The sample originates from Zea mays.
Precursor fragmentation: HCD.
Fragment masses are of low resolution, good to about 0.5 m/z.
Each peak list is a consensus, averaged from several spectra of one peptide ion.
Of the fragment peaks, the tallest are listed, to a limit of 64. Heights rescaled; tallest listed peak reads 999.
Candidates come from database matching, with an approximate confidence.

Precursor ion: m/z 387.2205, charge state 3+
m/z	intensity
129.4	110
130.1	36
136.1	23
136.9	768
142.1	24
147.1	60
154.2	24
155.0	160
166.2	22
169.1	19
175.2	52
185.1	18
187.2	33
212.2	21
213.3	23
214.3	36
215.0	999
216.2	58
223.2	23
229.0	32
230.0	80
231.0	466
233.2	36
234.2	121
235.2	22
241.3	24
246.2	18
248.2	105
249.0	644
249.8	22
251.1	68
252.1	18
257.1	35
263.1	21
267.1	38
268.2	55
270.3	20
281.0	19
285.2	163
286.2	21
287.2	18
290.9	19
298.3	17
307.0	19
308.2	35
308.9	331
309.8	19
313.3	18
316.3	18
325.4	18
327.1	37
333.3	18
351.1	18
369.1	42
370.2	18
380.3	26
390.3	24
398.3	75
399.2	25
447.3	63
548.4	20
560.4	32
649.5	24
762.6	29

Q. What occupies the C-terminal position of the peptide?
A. K (lysine).

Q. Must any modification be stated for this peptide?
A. None to report.

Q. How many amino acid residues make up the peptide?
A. The peptide is 11 residues long.

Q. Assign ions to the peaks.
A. 147.1 [y1 +K], 234.2 [y2 +S], 390.3 [y4 +GV], 447.3 [y5 +G], 649.5 [y7 +TT], 762.6 [y8 +L], 398.3 [b3 +LFH], 233.2 [a2], 399.2 [b3 13C]

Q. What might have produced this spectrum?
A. LFHLTTGGVSK
Estimated probability: 0.99
Other contenders: none found

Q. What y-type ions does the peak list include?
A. y1, y2, y4, y5, y7 and y8.